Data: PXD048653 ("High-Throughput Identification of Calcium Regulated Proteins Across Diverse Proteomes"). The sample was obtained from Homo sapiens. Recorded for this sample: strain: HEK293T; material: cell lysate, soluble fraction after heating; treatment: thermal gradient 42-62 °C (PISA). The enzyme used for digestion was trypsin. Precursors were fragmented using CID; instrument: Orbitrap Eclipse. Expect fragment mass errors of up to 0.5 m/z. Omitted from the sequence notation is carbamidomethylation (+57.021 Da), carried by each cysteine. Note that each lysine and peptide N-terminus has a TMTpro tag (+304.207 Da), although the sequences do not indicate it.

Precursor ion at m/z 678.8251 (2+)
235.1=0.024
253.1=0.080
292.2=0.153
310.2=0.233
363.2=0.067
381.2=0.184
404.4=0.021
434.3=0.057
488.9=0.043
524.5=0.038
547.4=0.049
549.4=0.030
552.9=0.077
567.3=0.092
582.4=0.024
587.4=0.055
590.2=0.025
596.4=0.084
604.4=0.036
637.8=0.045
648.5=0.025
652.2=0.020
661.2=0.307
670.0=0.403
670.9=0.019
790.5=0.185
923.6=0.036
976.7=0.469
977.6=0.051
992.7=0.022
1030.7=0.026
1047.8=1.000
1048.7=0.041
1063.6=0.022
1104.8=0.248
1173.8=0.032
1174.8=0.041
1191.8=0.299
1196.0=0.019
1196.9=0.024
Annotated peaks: 253.1: y2 +SM[Oxidation] | 310.2: y3 +G | 381.2: y4 +A | 567.3: y5 +W | 923.6: y8 +LEN | 434.3: b1 +E | 547.4: b2 +L | 790.5: b4 +EN | 976.7: b5 +W | 1047.8: b6 +A | 1104.8: b7 +G | 1191.8: b8 +S | 292.2: y3-H2O | 363.2: y4-H2O | 549.4: y5-H2O | 1030.7: b6-NH3 | 1173.8: b8-H2O | 1174.8: b8-NH3 | 648.5: a3 | 670.0: parent-H2O++ | 977.6: b5 isotope | 1048.7: b6 isotope
Peptide call: ELENWAGSM[Oxidation], probability 99%
Modified residues: oxidation on M9
Elemental formula: C52[13C]7H90N12[15N]2O20S
Explained intensity: 81%
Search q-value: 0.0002
From protein: Charged multivesicular body protein 4b (CHMP4B, Q9H444)
Organism: Homo sapiens
Measured neutral mass: 1355.636 Da
Stretches of unproven order: E3-N4